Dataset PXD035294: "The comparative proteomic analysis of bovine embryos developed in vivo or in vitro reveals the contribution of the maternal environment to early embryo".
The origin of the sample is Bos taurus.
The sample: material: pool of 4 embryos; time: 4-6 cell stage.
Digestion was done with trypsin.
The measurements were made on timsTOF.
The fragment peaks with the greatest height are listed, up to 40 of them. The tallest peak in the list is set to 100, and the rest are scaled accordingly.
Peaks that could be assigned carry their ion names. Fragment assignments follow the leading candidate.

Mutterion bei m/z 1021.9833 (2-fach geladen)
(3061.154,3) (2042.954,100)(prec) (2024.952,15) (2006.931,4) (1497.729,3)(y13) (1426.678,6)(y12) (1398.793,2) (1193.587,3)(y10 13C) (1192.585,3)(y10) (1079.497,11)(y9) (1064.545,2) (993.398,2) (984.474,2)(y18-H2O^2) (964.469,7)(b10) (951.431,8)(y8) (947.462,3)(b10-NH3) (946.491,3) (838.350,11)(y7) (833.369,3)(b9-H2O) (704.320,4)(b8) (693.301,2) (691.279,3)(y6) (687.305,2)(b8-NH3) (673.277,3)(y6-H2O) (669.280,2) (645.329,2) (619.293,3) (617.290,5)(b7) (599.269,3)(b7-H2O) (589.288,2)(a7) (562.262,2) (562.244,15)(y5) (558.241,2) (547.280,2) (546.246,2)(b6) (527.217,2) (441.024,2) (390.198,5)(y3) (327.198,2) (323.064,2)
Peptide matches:
1) GTTGTQASFLQLFEGDDQK 99%
PTMs: none | Error: -3.5 ppm | Cleavages seen: 10 of 18 | Protein: Adenylosuccinate lyase (ADSL, A3KN12) | Protein's organism: Bos taurus | Observed mass: 2041.952 Da | Residues whose order the peaks leave open: G1-Q6, G15-D16, D17-K19